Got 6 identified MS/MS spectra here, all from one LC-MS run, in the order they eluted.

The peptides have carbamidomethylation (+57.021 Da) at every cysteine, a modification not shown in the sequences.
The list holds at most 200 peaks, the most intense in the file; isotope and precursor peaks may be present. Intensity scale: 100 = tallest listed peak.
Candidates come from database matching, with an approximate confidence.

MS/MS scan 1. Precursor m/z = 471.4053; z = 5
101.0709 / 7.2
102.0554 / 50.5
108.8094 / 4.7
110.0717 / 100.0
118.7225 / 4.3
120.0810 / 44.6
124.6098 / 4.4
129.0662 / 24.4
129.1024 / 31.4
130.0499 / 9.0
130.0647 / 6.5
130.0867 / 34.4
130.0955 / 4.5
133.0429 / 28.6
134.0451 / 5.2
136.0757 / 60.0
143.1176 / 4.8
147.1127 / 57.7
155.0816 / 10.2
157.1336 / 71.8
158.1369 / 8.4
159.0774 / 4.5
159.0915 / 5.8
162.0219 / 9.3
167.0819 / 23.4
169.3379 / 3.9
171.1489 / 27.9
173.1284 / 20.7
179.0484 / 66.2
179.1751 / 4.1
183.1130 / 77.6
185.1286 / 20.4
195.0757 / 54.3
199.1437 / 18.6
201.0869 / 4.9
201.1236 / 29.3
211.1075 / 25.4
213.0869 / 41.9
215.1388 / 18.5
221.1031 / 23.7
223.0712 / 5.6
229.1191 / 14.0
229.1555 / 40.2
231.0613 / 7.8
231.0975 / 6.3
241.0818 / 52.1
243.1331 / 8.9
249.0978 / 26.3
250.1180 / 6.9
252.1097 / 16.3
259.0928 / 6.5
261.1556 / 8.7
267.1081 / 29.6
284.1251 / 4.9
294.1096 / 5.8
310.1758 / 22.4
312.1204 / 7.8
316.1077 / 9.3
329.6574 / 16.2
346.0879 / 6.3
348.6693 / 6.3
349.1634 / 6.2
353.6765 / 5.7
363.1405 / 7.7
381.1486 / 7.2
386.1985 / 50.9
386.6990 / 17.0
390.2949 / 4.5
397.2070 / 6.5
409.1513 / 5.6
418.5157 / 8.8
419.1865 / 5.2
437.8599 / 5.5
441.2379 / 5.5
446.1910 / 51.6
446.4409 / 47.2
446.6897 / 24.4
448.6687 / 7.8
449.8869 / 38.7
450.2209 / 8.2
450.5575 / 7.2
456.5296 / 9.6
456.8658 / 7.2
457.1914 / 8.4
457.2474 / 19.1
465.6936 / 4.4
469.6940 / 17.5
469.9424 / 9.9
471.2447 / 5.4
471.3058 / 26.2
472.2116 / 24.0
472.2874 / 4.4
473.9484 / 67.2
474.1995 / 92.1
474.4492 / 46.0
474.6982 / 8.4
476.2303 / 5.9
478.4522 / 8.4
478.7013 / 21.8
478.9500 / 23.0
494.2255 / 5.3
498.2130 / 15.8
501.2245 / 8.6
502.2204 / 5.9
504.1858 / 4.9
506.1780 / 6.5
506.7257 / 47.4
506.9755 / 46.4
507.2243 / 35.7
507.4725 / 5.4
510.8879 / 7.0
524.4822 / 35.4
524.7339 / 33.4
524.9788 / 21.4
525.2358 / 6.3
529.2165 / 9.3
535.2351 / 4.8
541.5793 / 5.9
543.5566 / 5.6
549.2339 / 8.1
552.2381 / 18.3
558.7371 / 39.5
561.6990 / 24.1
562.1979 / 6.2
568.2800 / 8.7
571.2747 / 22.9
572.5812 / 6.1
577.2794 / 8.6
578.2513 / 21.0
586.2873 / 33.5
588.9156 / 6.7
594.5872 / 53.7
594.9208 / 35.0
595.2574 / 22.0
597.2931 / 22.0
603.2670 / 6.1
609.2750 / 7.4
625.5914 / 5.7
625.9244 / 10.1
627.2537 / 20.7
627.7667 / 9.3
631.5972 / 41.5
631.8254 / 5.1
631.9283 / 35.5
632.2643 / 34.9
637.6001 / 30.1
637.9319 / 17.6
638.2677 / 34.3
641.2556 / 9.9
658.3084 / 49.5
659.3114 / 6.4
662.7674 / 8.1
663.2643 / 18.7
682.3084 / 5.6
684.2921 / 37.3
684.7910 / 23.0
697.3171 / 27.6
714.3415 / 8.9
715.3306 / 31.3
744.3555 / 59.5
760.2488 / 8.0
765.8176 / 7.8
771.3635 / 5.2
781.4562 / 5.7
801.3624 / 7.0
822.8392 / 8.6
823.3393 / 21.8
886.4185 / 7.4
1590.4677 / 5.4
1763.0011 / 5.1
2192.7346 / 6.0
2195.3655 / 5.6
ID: EEAIEHNYGGHDDDLSVRHC (prob. 99%)
Protein match: Ubiquitin carboxyl-terminal hydrolase 7 (USP7, Q93009)
Location: 491-510
Fragment assignments: 102.06 [a1] | 110.07 [Imm-H] | 133.04 [Imm-C(cam)] | 134.05 [Imm-C(cam) 13C] | 136.08 [Imm-Y] | 179.05 [y1] | 231.10 [a2] | 241.08 [b2-H2O] | 252.11 [int(GGH)] | 259.09 [b2] | 312.12 [b3-H2O] | 316.11 [y2] | 329.66 [y5++] | 346.09 [int(DDD)] | 363.14 [int(EHN-H2O)] | 381.15 [int(EHN)] | 386.20 [y6++] | 386.70 [y6++ 13C] | 418.52 [y10+++] | 456.53 [y12+++] | 456.87 [y12+++ 13C] | 501.22 [y8++] | 510.89 [y13+++] | 558.74 [y9++] | 571.27 [y4] | 594.59 [y15+++] | 594.92 [y15+++ 13C] | 595.26 [y15+++ 13C2] | 637.60 [y16+++] | 637.93 [y16+++ 13C] | 638.27 [y16+++ 13C2] | 658.31 [y5] | 659.31 [y5 13C] | 684.29 [y12++] | 684.79 [y12++ 13C] | 765.82 [y13++] | 822.84 [y14++] | 886.42 [y7]

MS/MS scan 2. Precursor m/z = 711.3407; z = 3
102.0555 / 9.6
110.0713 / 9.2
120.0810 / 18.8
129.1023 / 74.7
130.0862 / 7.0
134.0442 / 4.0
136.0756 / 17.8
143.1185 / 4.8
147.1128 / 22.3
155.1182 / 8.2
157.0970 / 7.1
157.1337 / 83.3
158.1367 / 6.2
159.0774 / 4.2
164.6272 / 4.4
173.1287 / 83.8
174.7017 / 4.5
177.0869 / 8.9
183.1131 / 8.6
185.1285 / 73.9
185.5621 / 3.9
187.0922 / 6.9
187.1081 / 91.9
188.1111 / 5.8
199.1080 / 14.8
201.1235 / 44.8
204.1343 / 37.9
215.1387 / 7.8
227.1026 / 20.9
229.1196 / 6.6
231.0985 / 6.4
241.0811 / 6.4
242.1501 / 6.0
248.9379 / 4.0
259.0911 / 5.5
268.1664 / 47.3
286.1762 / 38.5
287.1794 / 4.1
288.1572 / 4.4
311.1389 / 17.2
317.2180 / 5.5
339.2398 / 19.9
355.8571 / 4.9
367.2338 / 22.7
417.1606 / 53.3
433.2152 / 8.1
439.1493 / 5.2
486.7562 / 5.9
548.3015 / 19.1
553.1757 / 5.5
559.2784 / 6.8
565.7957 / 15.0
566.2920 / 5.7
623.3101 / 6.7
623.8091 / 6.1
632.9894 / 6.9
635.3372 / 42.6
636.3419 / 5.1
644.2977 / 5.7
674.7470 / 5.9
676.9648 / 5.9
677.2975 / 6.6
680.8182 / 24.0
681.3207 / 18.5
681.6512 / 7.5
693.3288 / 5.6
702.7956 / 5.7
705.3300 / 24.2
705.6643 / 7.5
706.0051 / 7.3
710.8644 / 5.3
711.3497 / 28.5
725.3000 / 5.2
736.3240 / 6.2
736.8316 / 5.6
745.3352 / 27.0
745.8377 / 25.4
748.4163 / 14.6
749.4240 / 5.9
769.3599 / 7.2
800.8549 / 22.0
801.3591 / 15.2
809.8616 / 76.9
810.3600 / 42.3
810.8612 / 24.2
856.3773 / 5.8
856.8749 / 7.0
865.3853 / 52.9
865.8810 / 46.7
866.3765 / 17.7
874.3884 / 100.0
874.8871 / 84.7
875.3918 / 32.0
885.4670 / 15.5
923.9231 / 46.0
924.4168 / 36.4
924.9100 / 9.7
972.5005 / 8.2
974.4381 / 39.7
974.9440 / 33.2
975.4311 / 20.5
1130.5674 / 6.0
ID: ALTVEEEDDSASHLSGSSLGK (prob. 99%)
Protein match: Serine/threonine/tyrosine-interacting-like protein 2 (STYXL2, Q5VZP5)
Location: 311-331
Fragment assignments: 102.06 [Imm-E] | 110.07 [Imm-H] | 129.10 [y1-H2O] | 130.09 [y1-NH3] | 147.11 [y1] | 157.13 [a2] | 158.14 [a2 13C] | 159.08 [int(SA)] | 173.13 [int(TV-CO)] | 183.11 [int(TV-H2O)] | 185.13 [b2] | 187.11 [y2-NH3] | 188.11 [y2-NH3 13C] | 201.12 [int(TV)] | 204.13 [y2] | 215.14 [int(LT)] | 229.12 [int(VE)] | 231.10 [int(EE-CO)] | 241.08 [int(EE-H2O)] | 259.09 [int(EE)] | 268.17 [b3-H2O] | 286.18 [b3] | 287.18 [b3 13C] | 288.16 [int(SSL)] | 317.22 [y3] | 367.23 [b4-H2O] | 486.76 [y10++] | 548.30 [y6] | 565.80 [y12++] | 566.29 [y12++ 13C] | 623.31 [y13++] | 623.81 [y13++ 13C] | 635.34 [y7] | 636.34 [y7 13C] | 680.82 [y14++] | 681.32 [y14++ 13C] | 705.33 [parent-H2O+++] | 705.66 [parent-H2O+++ 13C] | 706.01 [parent-H2O+++ 13C2] | 736.32 [y15-H2O++] | 736.83 [y15-H2O++ 13C] | 745.34 [y15++] | 745.84 [y15++ 13C] | 748.42 [y8] | 749.42 [y8 13C] | 800.85 [y16-H2O++] | 801.36 [y16-H2O++ 13C] | 809.86 [y16++] | 810.36 [y16++ 13C] | 810.86 [y16++ 13C2] | 865.39 [y17-H2O++] | 865.88 [y17-H2O++ 13C] | 866.38 [y17-H2O++ 13C2] | 874.39 [y17++] | 874.89 [y17++ 13C] | 875.39 [y17++ 13C2] | 885.47 [y9] | 923.92 [y18++] | 924.42 [y18++ 13C] | 972.50 [y10] | 974.44 [y19++] | 974.94 [y19++ 13C] | 1130.57 [y12]

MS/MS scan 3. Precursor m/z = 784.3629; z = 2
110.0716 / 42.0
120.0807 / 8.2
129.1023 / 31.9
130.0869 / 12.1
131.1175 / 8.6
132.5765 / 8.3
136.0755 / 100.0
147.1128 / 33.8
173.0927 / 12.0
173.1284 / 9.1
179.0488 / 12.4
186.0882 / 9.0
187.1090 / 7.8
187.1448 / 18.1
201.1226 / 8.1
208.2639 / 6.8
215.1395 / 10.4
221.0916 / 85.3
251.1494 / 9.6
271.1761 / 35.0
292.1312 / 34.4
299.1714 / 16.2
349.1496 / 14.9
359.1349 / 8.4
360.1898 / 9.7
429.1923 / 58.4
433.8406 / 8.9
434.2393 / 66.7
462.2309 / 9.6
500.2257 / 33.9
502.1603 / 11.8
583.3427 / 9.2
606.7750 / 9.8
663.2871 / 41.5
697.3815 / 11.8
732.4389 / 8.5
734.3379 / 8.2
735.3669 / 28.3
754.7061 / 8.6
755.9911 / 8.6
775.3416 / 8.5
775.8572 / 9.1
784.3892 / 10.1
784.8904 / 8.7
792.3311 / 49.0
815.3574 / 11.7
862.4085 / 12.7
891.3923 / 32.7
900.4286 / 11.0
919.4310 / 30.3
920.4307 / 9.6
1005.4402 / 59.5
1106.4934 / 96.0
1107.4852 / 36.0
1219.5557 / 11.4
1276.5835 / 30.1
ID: YGAGLTNVEYAHLC (prob. 99%)
Protein match: Acyl-CoA dehydrogenase family member 10 (ACAD10, Q6JQN1)
Location: 728-741
Fragment assignments: 110.07 [Imm-H] | 136.08 [Imm-Y] | 179.05 [y1] | 186.09 [int(GAG)] | 187.14 [int(LT-CO)] | 215.14 [int(LT)] | 221.09 [b2] | 251.15 [int(HL)] | 292.13 [b3] | 299.17 [int(GAGL)] | 349.15 [b4] | 429.19 [y3] | 434.24 [a5] | 462.23 [b5] | 500.23 [y4] | 663.29 [y5] | 775.34 [parent-H2O++] | 775.86 [parent-NH3++] | 792.33 [y6] | 891.39 [y7] | 1005.44 [y8] | 1106.49 [y9] | 1219.56 [y10] | 1276.58 [b12]

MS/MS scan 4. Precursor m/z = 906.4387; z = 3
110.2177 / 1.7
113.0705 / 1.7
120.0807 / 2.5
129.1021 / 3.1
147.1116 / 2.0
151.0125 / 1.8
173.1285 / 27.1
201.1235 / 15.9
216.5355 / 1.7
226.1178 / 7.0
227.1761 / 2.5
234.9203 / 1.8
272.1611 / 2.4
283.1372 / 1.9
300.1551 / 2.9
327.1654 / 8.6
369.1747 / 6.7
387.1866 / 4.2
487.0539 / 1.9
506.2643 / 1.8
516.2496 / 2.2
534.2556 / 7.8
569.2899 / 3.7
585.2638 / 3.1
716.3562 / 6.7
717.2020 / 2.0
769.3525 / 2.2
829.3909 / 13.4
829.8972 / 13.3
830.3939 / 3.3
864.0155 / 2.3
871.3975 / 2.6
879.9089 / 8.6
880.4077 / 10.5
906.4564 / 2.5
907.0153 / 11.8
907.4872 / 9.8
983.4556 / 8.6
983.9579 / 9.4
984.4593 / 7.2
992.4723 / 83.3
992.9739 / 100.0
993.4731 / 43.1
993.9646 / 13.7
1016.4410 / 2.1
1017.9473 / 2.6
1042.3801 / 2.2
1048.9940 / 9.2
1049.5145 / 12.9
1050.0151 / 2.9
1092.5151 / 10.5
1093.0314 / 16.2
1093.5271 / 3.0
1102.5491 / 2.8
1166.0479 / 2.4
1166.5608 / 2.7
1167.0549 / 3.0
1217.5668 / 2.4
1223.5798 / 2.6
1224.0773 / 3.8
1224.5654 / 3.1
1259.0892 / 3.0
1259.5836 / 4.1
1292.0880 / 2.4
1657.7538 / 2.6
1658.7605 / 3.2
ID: SLADFSLPQTPQTDNPSEGRGEGVSK (prob. 90%)
Protein match: PALM2-AKAP2 fusion protein (PALM2AKAP2, Q9Y2D5)
Location: 748-773
Fragment assignments: 120.08 [Imm-F] | 129.10 [y1-H2O] | 147.11 [y1] | 173.13 [a2] | 201.12 [b2] | 226.12 [int(PQ)] | 272.16 [b3] | 300.16 [int(LAD)] | 327.17 [int(PQT)] | 369.17 [b4-H2O] | 387.19 [b4] | 516.25 [b5-H2O] | 534.26 [b5] | 716.36 [b7-H2O] | 829.39 [y16++] | 829.90 [y16++ 13C] | 830.39 [y16++ 13C2] | 871.40 [y17-NH3++] | 879.91 [y17++] | 880.41 [y17++ 13C] | 983.46 [y19-H2O++] | 983.96 [y19-H2O++ 13C] | 984.46 [y19-H2O++ 13C2] | 992.47 [y19++] | 992.97 [y19++ 13C] | 993.47 [y19++ 13C2] | 1048.99 [y20++] | 1092.52 [y21++] | 1102.55 [y11] | 1166.05 [y22++] | 1223.58 [y23++] | 1224.08 [y23++ 13C] | 1259.09 [y24++] | 1259.58 [y24++ 13C] | 1657.75 [y16] | 1658.76 [y16 13C]

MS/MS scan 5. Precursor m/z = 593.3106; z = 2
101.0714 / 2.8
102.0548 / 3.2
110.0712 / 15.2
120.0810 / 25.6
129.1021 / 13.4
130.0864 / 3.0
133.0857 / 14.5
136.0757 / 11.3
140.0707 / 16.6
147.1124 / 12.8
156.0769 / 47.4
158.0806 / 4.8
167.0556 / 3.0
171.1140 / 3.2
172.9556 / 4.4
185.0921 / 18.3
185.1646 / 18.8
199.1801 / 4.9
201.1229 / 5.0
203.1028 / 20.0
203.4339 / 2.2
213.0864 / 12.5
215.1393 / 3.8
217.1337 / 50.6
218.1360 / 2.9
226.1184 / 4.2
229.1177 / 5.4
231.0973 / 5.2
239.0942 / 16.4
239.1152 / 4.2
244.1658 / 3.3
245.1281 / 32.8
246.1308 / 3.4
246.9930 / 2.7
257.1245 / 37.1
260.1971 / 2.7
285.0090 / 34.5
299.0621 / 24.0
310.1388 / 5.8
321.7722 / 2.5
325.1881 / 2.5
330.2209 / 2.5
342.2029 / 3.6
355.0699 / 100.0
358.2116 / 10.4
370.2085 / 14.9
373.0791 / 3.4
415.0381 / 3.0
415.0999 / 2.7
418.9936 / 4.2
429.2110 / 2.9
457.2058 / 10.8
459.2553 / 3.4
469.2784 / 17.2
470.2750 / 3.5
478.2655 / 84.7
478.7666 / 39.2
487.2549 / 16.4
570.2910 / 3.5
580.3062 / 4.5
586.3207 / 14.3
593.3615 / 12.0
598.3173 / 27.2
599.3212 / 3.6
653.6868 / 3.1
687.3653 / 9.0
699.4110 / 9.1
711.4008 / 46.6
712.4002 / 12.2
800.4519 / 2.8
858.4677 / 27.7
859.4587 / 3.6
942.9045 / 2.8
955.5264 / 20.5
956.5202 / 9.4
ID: ETPFLEVITH (prob. 99%)
Protein match: Ribosome quality control complex subunit NEMF (NEMF, O60524)
Location: 942-951
Fragment assignments: 102.05 [a1] | 110.07 [Imm-H] | 120.08 [Imm-F] | 156.08 [y1] | 201.12 [int(EV-CO)] | 203.10 [a2] | 213.09 [b2-H2O] | 215.14 [int(IT)] | 217.13 [int(PF-CO)] | 218.14 [int(PF-CO) 13C] | 229.12 [int(EV)] | 231.10 [b2] | 239.12 [y2-H2O] | 245.13 [int(PF)] | 246.13 [int(PF) 13C] | 257.12 [y2] | 310.14 [b3-H2O] | 342.20 [int(LEV)] | 358.21 [int(PFL)] | 370.21 [y3] | 457.21 [b4-H2O] | 469.28 [y4] | 478.27 [y8++] | 478.77 [y8++ 13C] | 487.25 [int(PFLE)] | 570.29 [b5-H2O] | 580.31 [y5-H2O] | 586.32 [int(PFLEV)] | 598.32 [y5] | 599.32 [y5 13C] | 699.41 [int(PFLEVI)] | 711.40 [y6] | 712.40 [y6 13C] | 858.47 [y7] | 955.53 [y8]

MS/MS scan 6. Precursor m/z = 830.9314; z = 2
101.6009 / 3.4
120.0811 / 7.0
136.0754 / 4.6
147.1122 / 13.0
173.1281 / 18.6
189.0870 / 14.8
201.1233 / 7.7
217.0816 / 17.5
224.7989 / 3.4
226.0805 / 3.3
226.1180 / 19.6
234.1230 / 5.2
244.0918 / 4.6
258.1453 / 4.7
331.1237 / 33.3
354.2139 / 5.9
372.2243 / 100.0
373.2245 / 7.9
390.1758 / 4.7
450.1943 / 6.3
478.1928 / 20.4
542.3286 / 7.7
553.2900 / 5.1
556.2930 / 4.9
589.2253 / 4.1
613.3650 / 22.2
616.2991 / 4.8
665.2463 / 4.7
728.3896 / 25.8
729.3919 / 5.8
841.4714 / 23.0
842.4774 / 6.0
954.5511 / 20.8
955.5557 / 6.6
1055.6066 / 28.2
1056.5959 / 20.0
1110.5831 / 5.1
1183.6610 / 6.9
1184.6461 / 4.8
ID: SENFQTLLDAGLPQK (prob. 99%)
Protein match: Heterogeneous nuclear ribonucleoprotein Q (SYNCRIP, O60506)
Location: 24-38
Fragment assignments: 120.08 [Imm-F] | 147.11 [y1] | 189.09 [a2] | 217.08 [b2] | 226.08 [int(EN-H2O)] | 226.12 [int(PQ)] | 244.09 [int(EN)] | 258.15 [y2-NH3] | 331.12 [b3] | 354.21 [y3-H2O] | 372.22 [y3] | 373.22 [y3 13C] | 390.18 [int(NFQ)] | 450.19 [a4] | 478.19 [b4] | 542.33 [y5] | 589.23 [b5-NH3] | 613.37 [y6] | 728.39 [y7] | 729.39 [y7 13C] | 841.47 [y8] | 842.48 [y8 13C] | 954.55 [y9] | 955.56 [y9 13C] | 1055.61 [y10] | 1183.66 [y11]

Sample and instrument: The specimen is from Homo sapiens. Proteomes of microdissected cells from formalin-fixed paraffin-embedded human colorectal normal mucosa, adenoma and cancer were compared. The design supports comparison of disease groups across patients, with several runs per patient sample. Sample conditions: material: colorectal tissue, microdissected cells (FFPE); clinical group: cancer. The technique used to fragment the peptides was HCD.